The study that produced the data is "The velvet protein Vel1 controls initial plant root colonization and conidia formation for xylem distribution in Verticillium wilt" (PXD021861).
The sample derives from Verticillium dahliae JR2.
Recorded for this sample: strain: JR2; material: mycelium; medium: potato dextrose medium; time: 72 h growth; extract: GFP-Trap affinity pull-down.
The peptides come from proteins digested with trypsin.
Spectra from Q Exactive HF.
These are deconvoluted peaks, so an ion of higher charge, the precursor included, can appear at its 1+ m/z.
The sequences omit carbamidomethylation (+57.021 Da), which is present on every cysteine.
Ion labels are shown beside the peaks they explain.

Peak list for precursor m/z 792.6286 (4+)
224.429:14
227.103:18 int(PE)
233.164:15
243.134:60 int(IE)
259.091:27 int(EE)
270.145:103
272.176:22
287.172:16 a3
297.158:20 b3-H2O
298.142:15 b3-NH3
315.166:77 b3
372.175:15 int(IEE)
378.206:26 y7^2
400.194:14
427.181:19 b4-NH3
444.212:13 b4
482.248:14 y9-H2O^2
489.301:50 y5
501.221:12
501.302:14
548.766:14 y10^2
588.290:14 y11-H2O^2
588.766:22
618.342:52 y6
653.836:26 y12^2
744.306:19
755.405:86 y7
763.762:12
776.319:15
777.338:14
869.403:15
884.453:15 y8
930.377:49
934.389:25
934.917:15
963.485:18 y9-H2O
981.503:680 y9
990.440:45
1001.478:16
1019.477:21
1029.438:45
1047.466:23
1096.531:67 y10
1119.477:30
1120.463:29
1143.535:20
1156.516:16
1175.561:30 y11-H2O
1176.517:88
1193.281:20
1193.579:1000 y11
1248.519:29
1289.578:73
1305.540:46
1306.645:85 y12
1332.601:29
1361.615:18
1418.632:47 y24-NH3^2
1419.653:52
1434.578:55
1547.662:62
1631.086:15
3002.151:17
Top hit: SNIEEFVDESHFQWIIPDPEHEAGTIK
Assignment confidence: fairly high, 90%
Close rivals: none close
Chemical formula: C143H207N35O47
Calculated monoisotopic mass: 3166.4884 Da
Intensity explained: 69%
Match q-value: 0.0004
Precursor neutral mass: 3166.485 Da
Stretches of unproven order: S1-I3, E5-I15, A23-K27